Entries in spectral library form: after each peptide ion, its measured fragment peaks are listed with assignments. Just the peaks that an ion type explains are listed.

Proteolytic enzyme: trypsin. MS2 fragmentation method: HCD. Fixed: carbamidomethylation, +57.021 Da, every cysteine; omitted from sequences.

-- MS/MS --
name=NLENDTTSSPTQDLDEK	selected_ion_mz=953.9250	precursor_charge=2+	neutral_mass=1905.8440
[102.055]=14 = imm(E)
[200.139]=85 = a2
[228.134]=60 = b2
[258.145]=18 = y2-H2O
[276.157]=14 = y2
[329.182]=15 = a3
[340.151]=12 = b3-NH3
[357.176]=35 = b3
[391.183]=16 = y3
[504.266]=16 = y4
[601.274]=20 = y5-H2O
[619.293]=25 = y5
[670.299]=19 = int(PTQDLD)
[945.449]=100 = y8
[1032.478]=48 = y9
[1119.518]=51 = y10
[1220.559]=42 = y11
[1321.613]=30 = y12
[1436.635]=18 = y13
Confidence: 99%

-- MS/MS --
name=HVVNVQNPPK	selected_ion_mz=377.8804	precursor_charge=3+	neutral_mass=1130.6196
[101.071]=23 = imm(Q)
[110.071]=77 = imm(H)
[129.102]=32 = y1-H2O
[130.086]=10 = y1-NH3
[147.113]=26 = y1
[171.113]=7 = y3^2
[184.107]=9 = int(NP-CO)
[209.139]=39 = a2
[212.102]=7 = int(NP)
[226.155]=7 = y2-H2O
[228.135]=5 = y4^2
[237.134]=56 = b2
[244.166]=46 = y2
[313.187]=7 = int(VVN)
[318.193]=22 = b3-H2O
[323.208]=5 = y3-H2O
[336.202]=31 = b3
[341.218]=96 = y3
[422.251]=7 = a4
[438.235]=18 = y4-NH3
[450.246]=100 = b4
[455.263]=26 = y4
[566.296]=17 = y5-NH3
[583.321]=8 = y5
[677.369]=7 = b6
Confidence: 99%

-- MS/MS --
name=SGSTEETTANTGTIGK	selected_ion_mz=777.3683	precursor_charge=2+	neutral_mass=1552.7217
[129.102]=15 = y1-H2O
[145.060]=18 = b2
[186.122]=13 = y2-H2O
[204.134]=58 = y2
[213.086]=11 = int(TE-H2O)
[214.082]=15 = b3-H2O
[231.097]=18 = int(TE)
[232.092]=13 = b3
[315.127]=32 = b4-H2O
[317.217]=24 = y3
[444.169]=19 = b5-H2O
[475.286]=26 = y5
[576.327]=33 = y6
[690.365]=37 = y7
[761.415]=56 = y8
[862.464]=70 = y9
[963.512]=93 = y10
[1074.534]=22 = y11-H2O
[1092.558]=100 = y11
[1203.572]=18 = y12-H2O
Confidence: 99%

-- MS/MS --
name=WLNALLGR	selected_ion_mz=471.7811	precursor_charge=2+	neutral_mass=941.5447
[158.093]=16 = y1-NH3
[159.091]=41 = imm(W)
[175.119]=58 = y1
[232.141]=15 = y2
[272.176]=41 = a2
[300.166]=16 = b2
[328.197]=13 = y3-NH3
[345.225]=28 = y3
[458.305]=21 = y4
[529.346]=27 = y5
[643.388]=100 = y6
[756.466]=35 = y7
Confidence: 99%